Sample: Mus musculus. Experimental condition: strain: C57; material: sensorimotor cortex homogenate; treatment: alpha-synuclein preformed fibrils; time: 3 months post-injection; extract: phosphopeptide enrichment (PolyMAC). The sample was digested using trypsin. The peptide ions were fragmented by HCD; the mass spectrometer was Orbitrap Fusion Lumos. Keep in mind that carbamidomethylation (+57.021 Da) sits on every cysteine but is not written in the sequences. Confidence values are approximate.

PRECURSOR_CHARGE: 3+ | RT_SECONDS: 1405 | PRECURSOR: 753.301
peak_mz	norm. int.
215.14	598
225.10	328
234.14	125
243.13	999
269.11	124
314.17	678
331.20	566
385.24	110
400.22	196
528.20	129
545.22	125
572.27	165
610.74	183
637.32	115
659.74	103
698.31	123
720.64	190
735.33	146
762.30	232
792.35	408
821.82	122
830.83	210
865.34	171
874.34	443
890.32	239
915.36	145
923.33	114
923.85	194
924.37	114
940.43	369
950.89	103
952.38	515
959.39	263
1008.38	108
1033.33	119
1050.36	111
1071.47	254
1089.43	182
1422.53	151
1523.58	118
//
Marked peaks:
215.14	a2
225.10	internal-SH
234.14	y2
243.13	b2
269.11	internal-MH
314.17	b3
331.20	y3
400.22	y4-H3PO4
545.22	y10-H3PO4(2+)
572.27	y6-H3PO4
610.74	y11-H3PO4(2+)
659.74	y11(2+)
720.64	prec-H3PO4(3+)
735.33	y7-H3PO4
762.30	y14-H3PO4(2+)
792.35	y8-H3PO4
830.83	y15-H3PO4(2+)
874.34	y16-H3PO4(2+)
890.32	y8
915.36	b17-H3PO4(2+)
923.33	y16(2+)
940.43	b9
952.38	y9-H3PO4
959.39	y18-H3PO4(2+)
1008.38	y18(2+)
1033.33	y9-NH3
1050.36	y9
1071.47	b10
1089.43	y10-H3PO4
1422.53	y13-H3PO4
1523.58	y14-H3PO4
First choice: LEAVSHTSDMHCGYGDS(+79.97)PSK
P(correct): 0.99
Modified residues: phosphorylation on S17; Backbone bonds with an ion: 9 of 19; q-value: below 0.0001; Protein match: Adenylyl cyclase-associated protein 1 (Cap1, P40124); Protein's organism: Mus musculus; Observed mass: 2256.881 Da; Order taken from the database: L1-E2, S5-D9, G13-S17, S19-K20